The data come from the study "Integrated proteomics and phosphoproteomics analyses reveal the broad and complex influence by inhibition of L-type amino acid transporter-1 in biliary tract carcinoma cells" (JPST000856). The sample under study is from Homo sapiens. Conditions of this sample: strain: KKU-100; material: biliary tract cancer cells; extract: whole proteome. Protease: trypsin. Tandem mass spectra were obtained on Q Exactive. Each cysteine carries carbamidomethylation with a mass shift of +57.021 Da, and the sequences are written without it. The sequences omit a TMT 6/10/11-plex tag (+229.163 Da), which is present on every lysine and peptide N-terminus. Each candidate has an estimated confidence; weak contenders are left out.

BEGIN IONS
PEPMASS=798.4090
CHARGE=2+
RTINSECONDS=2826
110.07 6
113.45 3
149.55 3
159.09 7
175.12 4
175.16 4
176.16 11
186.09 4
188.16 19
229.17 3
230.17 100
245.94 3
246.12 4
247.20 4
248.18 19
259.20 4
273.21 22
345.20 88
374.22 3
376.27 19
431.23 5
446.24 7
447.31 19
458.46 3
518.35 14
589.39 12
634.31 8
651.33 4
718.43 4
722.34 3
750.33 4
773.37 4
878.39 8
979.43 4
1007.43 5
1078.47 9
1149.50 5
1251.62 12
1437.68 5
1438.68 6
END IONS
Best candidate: N(+0.98)TGSCQEAAAK
Reliability: 0.99
Theoretical neutral mass: 1594.8027 Da
Explained intensity: 65%
Taxon: Homo sapiens
Fragment ions:
- tag ion, 230.17
- b1, 345.20
- y1, 376.27
- y2, 447.31
- y3, 518.35
- y10, 1251.62
- y4, 589.39
- b8, 1078.47
- b6, 878.39
- b2, 446.24
- b7, 1007.43
- b9, 1149.50
- y5, 718.43
- b5, 750.33
- a5, 722.34